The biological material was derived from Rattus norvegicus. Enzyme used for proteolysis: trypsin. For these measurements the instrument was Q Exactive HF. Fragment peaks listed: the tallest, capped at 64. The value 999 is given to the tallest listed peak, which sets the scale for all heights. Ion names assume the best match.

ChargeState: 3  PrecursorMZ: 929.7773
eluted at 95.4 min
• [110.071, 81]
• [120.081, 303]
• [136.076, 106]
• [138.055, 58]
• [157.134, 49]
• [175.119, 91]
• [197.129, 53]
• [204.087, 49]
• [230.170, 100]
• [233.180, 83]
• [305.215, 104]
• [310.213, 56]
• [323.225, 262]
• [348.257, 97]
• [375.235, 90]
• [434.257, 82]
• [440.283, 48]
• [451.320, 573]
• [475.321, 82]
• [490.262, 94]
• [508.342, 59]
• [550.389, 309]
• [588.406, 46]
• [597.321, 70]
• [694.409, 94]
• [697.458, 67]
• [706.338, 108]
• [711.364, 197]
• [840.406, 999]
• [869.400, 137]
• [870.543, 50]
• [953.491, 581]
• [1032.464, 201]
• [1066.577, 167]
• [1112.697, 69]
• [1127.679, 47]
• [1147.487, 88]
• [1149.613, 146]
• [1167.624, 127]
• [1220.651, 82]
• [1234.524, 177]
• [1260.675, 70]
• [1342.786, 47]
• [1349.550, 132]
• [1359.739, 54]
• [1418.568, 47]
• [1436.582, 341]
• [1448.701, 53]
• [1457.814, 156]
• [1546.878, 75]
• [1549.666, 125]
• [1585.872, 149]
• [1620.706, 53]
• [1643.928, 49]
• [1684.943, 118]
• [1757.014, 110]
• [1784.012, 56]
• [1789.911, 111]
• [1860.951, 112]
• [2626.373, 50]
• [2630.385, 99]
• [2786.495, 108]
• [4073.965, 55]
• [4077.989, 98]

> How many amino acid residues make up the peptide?
The peptide is 21 residues long.

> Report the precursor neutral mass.
Result 2786.310 Da; calc: (m/z − 1.00728) × 3.

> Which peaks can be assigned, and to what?
y1 175.119
y3 375.235
y4 490.262
y6 706.338
y7 869.400
y8 1032.464
y9 1147.487
y10 1234.524
y11 1349.550
y12 1436.582
y13 1549.666
y14 1620.706
b1 434.257
b2 597.321
b3 711.364
b4 840.406
b5 953.491
b6 1066.577
b7 1167.624
y12-H2O 1418.568
b7-H2O 1149.613
b8-H2O 1220.651
imm Y 136.076
whole tag 305.215

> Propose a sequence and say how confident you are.
(tmtpro)-EYNELLTAISDSDYYTDDISR
Match confidence: 0.99
Other contenders: none close